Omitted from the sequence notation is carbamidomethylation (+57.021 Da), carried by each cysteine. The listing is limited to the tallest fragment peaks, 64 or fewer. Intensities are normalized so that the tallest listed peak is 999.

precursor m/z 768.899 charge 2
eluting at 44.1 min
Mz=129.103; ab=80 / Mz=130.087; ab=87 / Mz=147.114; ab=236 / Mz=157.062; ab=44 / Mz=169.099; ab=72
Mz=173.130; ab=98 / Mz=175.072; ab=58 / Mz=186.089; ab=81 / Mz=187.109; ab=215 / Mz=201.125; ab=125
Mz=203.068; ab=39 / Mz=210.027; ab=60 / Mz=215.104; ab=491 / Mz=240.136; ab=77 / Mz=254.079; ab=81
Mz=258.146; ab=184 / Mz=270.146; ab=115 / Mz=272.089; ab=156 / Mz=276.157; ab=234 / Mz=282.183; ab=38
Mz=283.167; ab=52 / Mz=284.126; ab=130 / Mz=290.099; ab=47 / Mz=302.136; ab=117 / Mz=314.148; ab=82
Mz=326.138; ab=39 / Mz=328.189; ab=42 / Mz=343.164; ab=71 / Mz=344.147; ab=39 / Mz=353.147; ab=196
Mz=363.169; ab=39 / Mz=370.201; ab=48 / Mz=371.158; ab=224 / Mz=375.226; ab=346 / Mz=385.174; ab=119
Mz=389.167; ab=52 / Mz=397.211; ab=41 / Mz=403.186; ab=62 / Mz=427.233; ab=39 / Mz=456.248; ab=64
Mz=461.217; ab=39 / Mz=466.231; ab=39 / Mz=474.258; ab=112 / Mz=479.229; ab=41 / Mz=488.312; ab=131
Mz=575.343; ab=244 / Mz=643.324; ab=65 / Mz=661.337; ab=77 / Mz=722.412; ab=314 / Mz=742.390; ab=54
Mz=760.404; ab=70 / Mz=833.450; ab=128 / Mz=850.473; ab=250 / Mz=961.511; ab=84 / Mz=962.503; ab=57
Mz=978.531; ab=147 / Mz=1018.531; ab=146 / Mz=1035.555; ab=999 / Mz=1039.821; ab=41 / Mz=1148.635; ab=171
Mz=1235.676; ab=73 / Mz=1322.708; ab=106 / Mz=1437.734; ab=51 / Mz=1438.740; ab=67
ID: VDSSLGQQFSIVEK
Posterior probability: 99%
PTMs: none; Chemical formula: C67H109N17O24; Taxon: Trichoplusia ni; Precursor neutral mass: 1535.783 Da; Residues the ladder does not order: none
Assignments: y1+ (147.11); y2+ (276.16); y3+ (375.23); y4+ (488.31); y5+ (575.34); y6+ (722.41); y7+ (850.47); y8+ (978.53); y9+ (1035.56); y10+ (1148.64); y11+ (1235.68); y12+ (1322.71); y13+ (1437.73); b2+ (215.10); b3+ (302.14); b4+ (389.17); y1-H2O+ (129.10); y1-NH3+ (130.09); y2-H2O+ (258.15); y7-NH3+ (833.45); y8-NH3+ (961.51); y9-NH3+ (1018.53); b3-H2O+ (284.13); b4-H2O+ (371.16); a2+ (187.11); internal SS-H2O (157.06); internal SL-CO (173.13); internal SS (175.07); internal GQ (186.09); internal SL (201.13); internal DS (203.07); internal DSS-H2O (272.09); internal DSS (290.10); internal GQQ (314.15); internal QFS (363.17); internal DSSL (403.19); internal LGQQ (427.23); internal GQQF (461.22); y13+ M+1 (1438.74)

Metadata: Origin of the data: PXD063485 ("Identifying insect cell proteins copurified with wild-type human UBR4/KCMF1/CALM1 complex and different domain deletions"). organism=Trichoplusia ni. Conditions of this sample: strain: High Five cells; material: purified recombinant human UBR4/KCMF1/CALM1 complex with copurified insect proteins; extract: HisTrap affinity and size-exclusion purification. For digestion, trypsin was used. Instrument used: Orbitrap Exploris 480. Fragmentation used: HCD.